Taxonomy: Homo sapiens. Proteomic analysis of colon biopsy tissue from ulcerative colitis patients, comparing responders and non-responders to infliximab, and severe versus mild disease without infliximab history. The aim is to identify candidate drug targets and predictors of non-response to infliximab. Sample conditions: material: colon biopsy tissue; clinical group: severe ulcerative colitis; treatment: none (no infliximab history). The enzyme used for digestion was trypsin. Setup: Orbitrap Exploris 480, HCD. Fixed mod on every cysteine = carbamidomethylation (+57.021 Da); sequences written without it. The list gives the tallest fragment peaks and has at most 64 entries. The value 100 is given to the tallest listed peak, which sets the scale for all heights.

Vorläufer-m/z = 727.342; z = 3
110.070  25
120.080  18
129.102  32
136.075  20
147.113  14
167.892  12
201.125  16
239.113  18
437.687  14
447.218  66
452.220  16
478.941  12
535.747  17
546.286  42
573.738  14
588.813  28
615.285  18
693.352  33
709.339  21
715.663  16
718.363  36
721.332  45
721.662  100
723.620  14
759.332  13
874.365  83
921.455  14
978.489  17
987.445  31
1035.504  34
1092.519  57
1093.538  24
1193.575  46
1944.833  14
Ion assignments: 147.11 (y1); 447.22 (y4); 546.29 (y5); 693.35 (y6); 921.46 (y8); 978.49 (y9); 1035.50 (y10); 1092.52 (y11); 1193.58 (y12); 239.11 (b2); 452.22 (b4); 615.29 (b5); 759.33 (b7); 874.37 (b8); 437.69 (b8++); 987.45 (b9); 129.10 (y1-H2O); 535.75 (b10-H2O++); 721.33 (precursor-H2O+++); 721.66 (precursor-NH3+++); 110.07 (imm(H)); 120.08 (imm(F)); 136.08 (imm(Y))
Suggested sequence: HTVNYGSDLTGGGDLFVGNEK (confidence 99%)
Protein match: Keratin, type I cytoskeletal 20 (KRT20, P35900) | Taxon: Homo sapiens | Precursor neutral mass: 2179.004 Da | Residues the ladder does not order: H1-T2, V3-N4, G6-S7, D14-L15, G18-E20